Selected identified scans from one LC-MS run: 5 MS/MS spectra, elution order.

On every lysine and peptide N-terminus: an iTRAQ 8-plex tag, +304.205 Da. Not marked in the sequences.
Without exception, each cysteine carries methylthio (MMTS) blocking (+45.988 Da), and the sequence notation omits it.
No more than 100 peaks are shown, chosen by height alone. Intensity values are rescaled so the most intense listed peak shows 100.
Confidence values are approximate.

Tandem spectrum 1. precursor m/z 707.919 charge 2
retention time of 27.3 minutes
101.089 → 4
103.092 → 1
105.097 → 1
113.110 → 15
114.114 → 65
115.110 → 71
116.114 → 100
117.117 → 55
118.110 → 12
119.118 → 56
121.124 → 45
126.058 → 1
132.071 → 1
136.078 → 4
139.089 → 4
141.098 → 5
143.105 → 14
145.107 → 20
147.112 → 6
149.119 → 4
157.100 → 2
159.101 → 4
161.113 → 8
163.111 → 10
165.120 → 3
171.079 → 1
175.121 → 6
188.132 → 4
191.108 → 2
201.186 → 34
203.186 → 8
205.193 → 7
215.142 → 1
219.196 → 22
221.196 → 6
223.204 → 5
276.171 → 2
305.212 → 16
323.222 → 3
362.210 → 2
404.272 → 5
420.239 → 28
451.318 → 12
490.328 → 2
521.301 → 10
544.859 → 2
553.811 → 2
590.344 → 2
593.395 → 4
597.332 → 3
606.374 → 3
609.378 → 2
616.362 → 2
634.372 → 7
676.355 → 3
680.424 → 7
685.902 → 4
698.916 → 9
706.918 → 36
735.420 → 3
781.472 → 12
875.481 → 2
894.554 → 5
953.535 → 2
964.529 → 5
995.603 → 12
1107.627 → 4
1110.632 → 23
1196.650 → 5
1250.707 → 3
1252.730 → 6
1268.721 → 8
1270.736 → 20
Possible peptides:
1. DTITSAAK - firm
Matched intensity: 57%
Labelled peaks: 113.110 reporter, 114.114 reporter, 115.110 reporter, 116.114 reporter, 117.117 reporter, 118.110 reporter, 119.118 reporter, 305.212 tag ion, 420.239 b1, 451.318 y1, 593.395 y3, 606.374 a3, 616.362 b3-H2O, 634.372 b3, 680.424 y4, 698.916 precursor-H2O++, 735.420 b4, 781.472 y5, 875.481 b6-H2O, 894.554 y6, 964.529 b7, 995.603 y7

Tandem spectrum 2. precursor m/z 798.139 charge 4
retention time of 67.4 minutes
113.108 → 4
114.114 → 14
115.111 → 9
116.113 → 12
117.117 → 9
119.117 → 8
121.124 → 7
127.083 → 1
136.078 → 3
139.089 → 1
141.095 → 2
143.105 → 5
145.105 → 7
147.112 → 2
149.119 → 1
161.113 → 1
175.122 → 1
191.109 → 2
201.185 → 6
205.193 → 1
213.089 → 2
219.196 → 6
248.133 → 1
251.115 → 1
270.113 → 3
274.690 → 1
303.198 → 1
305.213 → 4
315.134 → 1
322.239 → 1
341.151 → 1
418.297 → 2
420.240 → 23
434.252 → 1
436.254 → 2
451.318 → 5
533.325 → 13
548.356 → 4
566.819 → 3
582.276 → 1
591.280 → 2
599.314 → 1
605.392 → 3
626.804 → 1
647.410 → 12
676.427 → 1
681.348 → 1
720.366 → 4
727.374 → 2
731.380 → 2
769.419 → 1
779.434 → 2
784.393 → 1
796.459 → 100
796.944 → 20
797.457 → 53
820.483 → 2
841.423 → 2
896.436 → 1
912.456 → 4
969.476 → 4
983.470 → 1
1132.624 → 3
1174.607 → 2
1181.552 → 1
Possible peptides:
1. MYQGGAGPDVGGAADYADAPSGGSGAGPK - good
Matched intensity: 23%
Labelled peaks: 113.108 reporter, 114.114 reporter, 115.111 reporter, 116.113 reporter, 117.117 reporter, 119.117 reporter, 136.078 imm Y, 274.690 y2++, 303.198 y3++, 305.213 tag ion, 436.254 b1, 451.318 y1, 599.314 b2, 605.392 y3, 676.427 y4, 727.374 b3, 784.393 b4, 820.483 y6, 841.423 b5, 912.456 b6, 969.476 b7, 1181.552 b9

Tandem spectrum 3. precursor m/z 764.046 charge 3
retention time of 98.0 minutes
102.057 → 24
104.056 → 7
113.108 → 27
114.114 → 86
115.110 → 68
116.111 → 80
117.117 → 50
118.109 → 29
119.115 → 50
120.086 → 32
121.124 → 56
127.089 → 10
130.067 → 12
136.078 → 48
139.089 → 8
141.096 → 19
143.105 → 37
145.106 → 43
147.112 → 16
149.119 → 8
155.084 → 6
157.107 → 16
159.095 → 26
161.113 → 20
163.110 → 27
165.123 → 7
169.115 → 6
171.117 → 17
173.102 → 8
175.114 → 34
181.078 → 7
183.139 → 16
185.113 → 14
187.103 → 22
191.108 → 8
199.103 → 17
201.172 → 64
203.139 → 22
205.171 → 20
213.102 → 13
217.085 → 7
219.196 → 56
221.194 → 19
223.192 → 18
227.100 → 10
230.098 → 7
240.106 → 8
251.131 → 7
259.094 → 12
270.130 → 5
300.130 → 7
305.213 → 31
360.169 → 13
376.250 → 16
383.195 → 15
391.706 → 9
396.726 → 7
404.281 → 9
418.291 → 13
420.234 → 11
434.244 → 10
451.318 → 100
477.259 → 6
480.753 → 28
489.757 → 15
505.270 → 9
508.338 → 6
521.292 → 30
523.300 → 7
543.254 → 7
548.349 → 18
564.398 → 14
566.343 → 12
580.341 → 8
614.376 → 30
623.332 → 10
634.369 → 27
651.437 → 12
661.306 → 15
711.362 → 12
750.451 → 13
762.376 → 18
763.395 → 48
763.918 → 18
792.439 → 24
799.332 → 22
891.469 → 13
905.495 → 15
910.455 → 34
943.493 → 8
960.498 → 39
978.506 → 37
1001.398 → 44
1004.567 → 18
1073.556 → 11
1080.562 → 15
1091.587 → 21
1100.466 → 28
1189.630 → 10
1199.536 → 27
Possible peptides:
1. TDIEQSIVVSDYSQMDR - firm
Matched intensity: 35%
Labelled peaks: 113.108 reporter, 114.114 reporter, 115.110 reporter, 116.111 reporter, 117.117 reporter, 118.109 reporter, 119.115 reporter, 136.078 imm Y, 157.107 y1-H2O, 305.213 tag ion, 521.292 b2, 634.369 b3, 799.332 y6, 891.469 b5, 960.498 b6-H2O, 978.506 b6, 1001.398 y8, 1091.587 b7, 1100.466 y9, 1199.536 y10

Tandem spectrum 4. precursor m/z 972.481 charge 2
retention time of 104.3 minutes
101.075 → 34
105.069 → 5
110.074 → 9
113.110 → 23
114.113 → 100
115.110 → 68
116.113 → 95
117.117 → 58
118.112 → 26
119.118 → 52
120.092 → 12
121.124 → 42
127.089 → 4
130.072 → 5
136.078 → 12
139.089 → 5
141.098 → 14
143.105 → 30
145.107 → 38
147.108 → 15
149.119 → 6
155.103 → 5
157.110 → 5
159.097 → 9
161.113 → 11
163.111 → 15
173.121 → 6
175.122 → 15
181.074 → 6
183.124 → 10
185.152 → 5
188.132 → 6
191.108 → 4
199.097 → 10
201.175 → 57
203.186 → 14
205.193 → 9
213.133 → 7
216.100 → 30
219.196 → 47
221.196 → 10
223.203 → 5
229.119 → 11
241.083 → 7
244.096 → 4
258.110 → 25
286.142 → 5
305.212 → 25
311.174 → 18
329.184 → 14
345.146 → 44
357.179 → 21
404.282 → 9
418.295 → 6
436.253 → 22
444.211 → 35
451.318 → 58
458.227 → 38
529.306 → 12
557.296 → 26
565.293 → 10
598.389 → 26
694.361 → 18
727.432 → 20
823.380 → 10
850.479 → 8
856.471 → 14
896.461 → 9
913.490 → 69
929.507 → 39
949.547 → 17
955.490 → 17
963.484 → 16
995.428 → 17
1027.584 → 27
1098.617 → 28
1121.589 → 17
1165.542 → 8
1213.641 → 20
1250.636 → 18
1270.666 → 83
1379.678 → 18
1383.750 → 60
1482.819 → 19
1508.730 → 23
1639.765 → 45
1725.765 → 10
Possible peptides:
1. MEEEGDVATAFTLAR - good
Matched intensity: 33%
Labelled peaks: 113.110 reporter, 114.113 reporter, 115.110 reporter, 116.113 reporter, 117.117 reporter, 118.112 reporter, 119.118 reporter, 175.122 y1, 305.212 tag ion, 436.253 b1, 565.293 b2, 823.380 b4, 850.479 y8, 949.547 y9, 963.484 precursor-H2O++, 995.428 b6, 1121.589 y11, 1165.542 b8, 1250.636 y12, 1379.678 y13, 1508.730 y14

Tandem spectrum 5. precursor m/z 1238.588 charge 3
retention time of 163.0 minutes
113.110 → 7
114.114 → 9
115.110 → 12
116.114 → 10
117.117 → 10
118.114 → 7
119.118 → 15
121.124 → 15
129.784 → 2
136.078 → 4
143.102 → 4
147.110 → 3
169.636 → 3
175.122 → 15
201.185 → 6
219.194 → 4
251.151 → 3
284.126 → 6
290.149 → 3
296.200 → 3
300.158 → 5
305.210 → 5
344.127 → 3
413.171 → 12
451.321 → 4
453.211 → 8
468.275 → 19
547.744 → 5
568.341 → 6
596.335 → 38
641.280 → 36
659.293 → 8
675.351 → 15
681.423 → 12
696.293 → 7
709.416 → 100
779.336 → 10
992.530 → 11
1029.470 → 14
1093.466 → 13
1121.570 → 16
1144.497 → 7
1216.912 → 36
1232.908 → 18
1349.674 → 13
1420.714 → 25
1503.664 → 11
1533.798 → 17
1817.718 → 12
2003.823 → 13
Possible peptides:
1. YQLPGEELDALISVTNDDDLDHLM[+15.9949]NEYDR - good
Matched intensity: 68%
Labelled peaks: 113.110 reporter, 114.114 reporter, 115.110 reporter, 116.114 reporter, 117.117 reporter, 118.114 reporter, 119.118 reporter, 136.078 imm Y, 175.122 y1, 251.151 HL internal, 290.149 y2, 305.210 tag ion, 413.171 y6-H2O++, 453.211 y3, 468.275 b1, 568.341 a2, 596.335 b2, 681.423 a3, 696.293 y5, 709.416 b3, 992.530 b6, 1029.470 y8-CH4SO, 1093.466 y8, 1121.570 b7, 1144.497 y9-CH4SO, 1232.908 precursor-NH3+++, 1349.674 b9, 1420.714 b10, 1533.798 b11

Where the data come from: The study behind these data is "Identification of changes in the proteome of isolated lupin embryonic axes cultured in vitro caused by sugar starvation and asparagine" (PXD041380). The study's record names Lupinus albus and Lupinus mutabilis. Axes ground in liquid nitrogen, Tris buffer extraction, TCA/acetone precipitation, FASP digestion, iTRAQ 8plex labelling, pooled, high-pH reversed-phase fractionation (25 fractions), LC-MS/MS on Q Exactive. Recorded for this sample: material: embryonic axes; time: 96 h in vitro culture; medium: Heller medium. Proteolysis: trypsin. The instrument used was Q Exactive.